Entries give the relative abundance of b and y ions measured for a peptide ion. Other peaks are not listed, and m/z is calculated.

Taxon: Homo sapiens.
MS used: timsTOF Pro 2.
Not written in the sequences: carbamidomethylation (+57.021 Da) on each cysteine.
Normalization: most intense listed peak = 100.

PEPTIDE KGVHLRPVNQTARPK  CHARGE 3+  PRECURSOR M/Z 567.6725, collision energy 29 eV
[
244.166 [69] y2
422.251 [42] b4
572.352 [20] y5
640.383 [61] y11++
700.410 [88] y6
708.913 [100] y12++
786.958 [64] y14++
814.453 [35] y7
913.521 [22] y8
1010.574 [27] y9
]

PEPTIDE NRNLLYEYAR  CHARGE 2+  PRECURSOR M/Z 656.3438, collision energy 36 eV
[
409.219 [86] y3
538.262 [48] y4
611.362 [81] b5
701.325 [56] y5
774.426 [46] b6
814.409 [100] y6
903.468 [54] b7
927.493 [48] y7
1041.536 [23] y8
1066.532 [47] b8
1137.569 [9] b9
]

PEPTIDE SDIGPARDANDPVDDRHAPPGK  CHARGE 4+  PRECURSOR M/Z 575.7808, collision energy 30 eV
[
301.187 [93] y3
398.240 [57] y4
469.277 [37] y5
594.810 [100] y11++
877.464 [71] y8
964.472 [58] y18++
992.983 [66] y19++
]

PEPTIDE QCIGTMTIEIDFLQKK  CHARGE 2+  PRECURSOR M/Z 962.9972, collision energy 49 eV
[
275.208 [56] y2
289.096 [49] b2
402.181 [100] b3
459.202 [28] b4
516.350 [82] y4
560.250 [36] b5
663.419 [56] y5
691.290 [20] b6
778.446 [33] y6
891.530 [52] y7
905.422 [30] b8
1020.572 [46] y8
1133.656 [31] y9
1234.704 [30] y10
1262.576 [31] b11
1365.745 [44] y11
1466.792 [8] y12
1523.814 [15] y13
]

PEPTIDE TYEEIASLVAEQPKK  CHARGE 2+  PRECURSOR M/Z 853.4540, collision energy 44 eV
[
265.118 [84] b2
372.261 [76] y3
394.161 [81] b3
500.319 [100] y4
523.203 [75] b4
629.362 [78] y5
636.288 [68] b5
700.399 [91] y6
707.325 [25] b6
794.357 [68] b7
799.467 [95] y7
907.441 [52] b8
912.551 [39] y8
999.583 [26] y9
1006.509 [40] b9
1070.620 [86] y10
1077.546 [10] b10
1183.704 [95] y11
1312.747 [64] y12
]

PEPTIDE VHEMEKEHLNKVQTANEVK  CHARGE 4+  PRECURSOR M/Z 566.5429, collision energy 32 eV
[
237.135 [50] b2
246.181 [43] y2
366.177 [83] b3
489.267 [44] y4
510.732 [62] b8++
560.304 [37] y5
565.812 [55] y10++
567.274 [32] b9++
622.354 [36] y11++
624.296 [62] b10++
626.260 [31] b5
661.352 [30] y6
688.343 [100] b11++
690.883 [75] y12++
737.877 [49] b12++
789.410 [66] y7
819.452 [41] y14++
852.430 [45] b14++
883.398 [41] b7
887.949 [64] b15++
888.479 [39] y8
1009.492 [34] b17++
1016.573 [28] y9
1020.457 [32] b8
1130.616 [34] y10
1243.700 [15] y11
1380.759 [24] y12
]

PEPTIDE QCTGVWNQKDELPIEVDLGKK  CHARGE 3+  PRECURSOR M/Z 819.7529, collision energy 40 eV
[
445.313 [64] y4
499.798 [51] y9++
546.234 [44] b5
556.340 [52] y10++
560.340 [47] y5
659.409 [55] y6
788.451 [69] y7
806.451 [43] y14++
901.535 [31] y8
956.512 [68] y16++
998.588 [51] y9
1063.515 [47] b18++
1085.081 [100] y19++
1165.096 [43] y20++
1346.579 [31] b11
1355.742 [22] y12
]

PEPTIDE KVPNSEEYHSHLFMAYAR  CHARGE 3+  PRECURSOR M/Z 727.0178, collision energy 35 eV
[
480.257 [70] y4
616.803 [92] y10++
654.802 [57] b11++
784.384 [29] b7
871.449 [100] y7
976.441 [66] y16++
1095.540 [24] y9
]

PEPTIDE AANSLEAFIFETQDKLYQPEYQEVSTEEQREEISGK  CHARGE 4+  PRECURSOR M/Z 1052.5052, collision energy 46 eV
[
344.156 [94] b4
457.241 [50] b5
586.283 [90] b6
657.320 [73] b7
696.834 [77] y12++
804.389 [55] b8
810.889 [67] y14++
917.473 [67] b9
1035.513 [100] b18++
1069.498 [51] y18++
1133.527 [72] y19++
1215.059 [42] y20++
1271.601 [52] y21++
1335.648 [8] y22++
]